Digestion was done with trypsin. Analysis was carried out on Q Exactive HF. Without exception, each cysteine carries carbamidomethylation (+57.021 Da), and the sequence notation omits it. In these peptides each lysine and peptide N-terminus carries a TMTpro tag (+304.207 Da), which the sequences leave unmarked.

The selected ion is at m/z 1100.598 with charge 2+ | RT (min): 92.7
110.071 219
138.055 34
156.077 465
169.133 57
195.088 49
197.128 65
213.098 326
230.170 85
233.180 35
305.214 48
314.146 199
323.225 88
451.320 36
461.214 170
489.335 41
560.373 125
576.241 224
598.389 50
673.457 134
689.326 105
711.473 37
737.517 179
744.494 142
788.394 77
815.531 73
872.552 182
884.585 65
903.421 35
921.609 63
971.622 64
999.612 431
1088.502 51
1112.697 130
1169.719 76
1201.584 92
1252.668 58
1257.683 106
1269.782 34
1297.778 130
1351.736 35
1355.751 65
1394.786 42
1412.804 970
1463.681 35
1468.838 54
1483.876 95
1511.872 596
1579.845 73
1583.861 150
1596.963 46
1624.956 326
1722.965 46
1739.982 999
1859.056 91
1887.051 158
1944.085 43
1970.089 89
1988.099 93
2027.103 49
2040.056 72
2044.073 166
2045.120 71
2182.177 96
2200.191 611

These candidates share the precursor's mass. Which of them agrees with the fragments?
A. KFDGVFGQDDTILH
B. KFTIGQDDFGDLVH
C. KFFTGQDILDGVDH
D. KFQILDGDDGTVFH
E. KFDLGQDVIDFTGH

E, that is, KFDLGQDVIDFTGH. Series b and y, matched ions: 7 for A, 5 for B, 5 for C, 5 for D and 24 for E.

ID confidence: confident
Matched peaks: 110.071 (immonium H), 156.077 (y1), 195.088 (y2-18), 213.098 (y2), 305.214 (whole tag), 314.146 (y3), 461.214 (y4), 576.241 (y5), 689.326 (y6), 737.517 (b1), 788.394 (y7), 884.585 (b2), 903.421 (y8), 971.622 (a3), 999.612 (b3), 1088.502 (y10), 1112.697 (b4), 1169.719 (b5), 1201.584 (y11), 1269.782 (a6), 1297.778 (b6), 1394.786 (b7-18), 1412.804 (b7), 1463.681 (y13), 1483.876 (a8), 1511.872 (b8), 1596.963 (a9), 1624.956 (b9), 1722.965 (b10-17), 1739.982 (b10), 1859.056 (a11), 1887.051 (b11), 1970.089 (b12-18), 1988.099 (b12), 2027.103 (b13-18), 2045.120 (b13), 2200.191 (precursor)